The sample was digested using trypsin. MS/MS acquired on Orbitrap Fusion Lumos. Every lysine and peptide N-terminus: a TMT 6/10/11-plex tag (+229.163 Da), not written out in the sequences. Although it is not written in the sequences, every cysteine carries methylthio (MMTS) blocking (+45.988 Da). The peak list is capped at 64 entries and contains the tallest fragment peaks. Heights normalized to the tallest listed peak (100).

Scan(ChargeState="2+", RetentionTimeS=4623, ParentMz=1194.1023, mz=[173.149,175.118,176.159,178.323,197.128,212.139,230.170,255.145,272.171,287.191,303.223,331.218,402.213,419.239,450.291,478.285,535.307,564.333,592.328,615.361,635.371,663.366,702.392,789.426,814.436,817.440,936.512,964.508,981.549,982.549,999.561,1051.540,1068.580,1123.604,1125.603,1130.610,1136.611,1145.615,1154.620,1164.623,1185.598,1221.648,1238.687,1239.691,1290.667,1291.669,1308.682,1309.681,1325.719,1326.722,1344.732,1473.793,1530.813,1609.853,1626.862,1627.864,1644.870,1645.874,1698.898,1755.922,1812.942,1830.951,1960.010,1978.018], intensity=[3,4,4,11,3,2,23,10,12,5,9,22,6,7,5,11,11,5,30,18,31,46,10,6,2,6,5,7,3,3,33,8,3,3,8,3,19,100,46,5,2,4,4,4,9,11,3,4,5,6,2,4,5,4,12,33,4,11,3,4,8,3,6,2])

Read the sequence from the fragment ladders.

With m/z 1194.1023 and charge 2+, the precursor has a neutral mass of 2386.190 Da.

y series, read from the C-terminus, beginning at water plus a proton (19.018):
y1 175.118: +156.100 = R
y2 272.171: +97.053 = P
y3 419.239: +147.068 = F
y5 615.361: +196.122 = maybe P + V; order not shown
y6 702.392: +87.031 = S
y7 789.426: +87.034 = S
y9 999.561: +210.135 = maybe L/I + P; order not shown
Intact peptide (MH+) less the final y ion: 1387.64 = a gap, not read here

Series: b; read from: N-terminus; start: a proton (1.007):
b1 331.218: +330.211 = T with the terminal +229.16
b2 478.285: +147.067 = F
b3 535.307: +57.022 = G
b4 592.328: +57.021 = G
b5 663.366: +71.038 = A
b7 817.440: +154.074 = maybe G + P; order not shown
b8 964.508: +147.068 = F
b9 1051.540: +87.032 = S
b10 1164.623: +113.083 = L/I
b11 1221.648: +57.025 = G

Given the precursor mass, the b ion at 1221.648 and the y ion at 999.561 break bonds that are 167.00 apart: S(+79.97)

Result: TFGGA<gap 154.074>FSLGS[+79.9663]<gap 210.135>SS<gap 196.122>FPR, incomplete where a mass is shown. L is written for L/I.

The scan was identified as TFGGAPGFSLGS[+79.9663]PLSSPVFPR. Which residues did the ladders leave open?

The gap of 154.074 is PG, calculated 154.074.
The gap of 210.135 is PL, calculated 210.137.
The gap of 196.122 is PV, calculated 196.121.
Total: 2386.193 Da calculated, 2386.190 Da from the precursor.

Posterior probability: 0.99
Assignments:
- y1, 175.118
- int(PV), 197.128
- whole tag, 230.170
- y2-NH3, 255.145
- y2, 272.171
- a1, 303.223
- b1, 331.218
- y3-NH3, 402.213
- y3, 419.239
- a2, 450.291
- b2, 478.285
- b3, 535.307
- a4, 564.333
- b4, 592.328
- y5, 615.361
- a5, 635.371
- b5, 663.366
- y6, 702.392
- y7, 789.426
- b7, 817.440
- a8, 936.512
- b8, 964.508
- y9-H2O, 981.549
- y9-H2O isotope, 982.549
- y9, 999.561
- b9, 1051.540
- y10-H3PO4, 1068.580
- y11-H3PO4, 1125.603
- b10, 1164.623
- p-NH3²⁺, 1185.598
- b11, 1221.648
- y12-H3PO4, 1238.687
- y12-H3PO4 isotope, 1239.691
- b12-H3PO4, 1290.667
- b12-H3PO4 isotope, 1291.669
- y13-H3PO4, 1325.719
- y13-H3PO4 isotope, 1326.722
- y16-H3PO4, 1626.862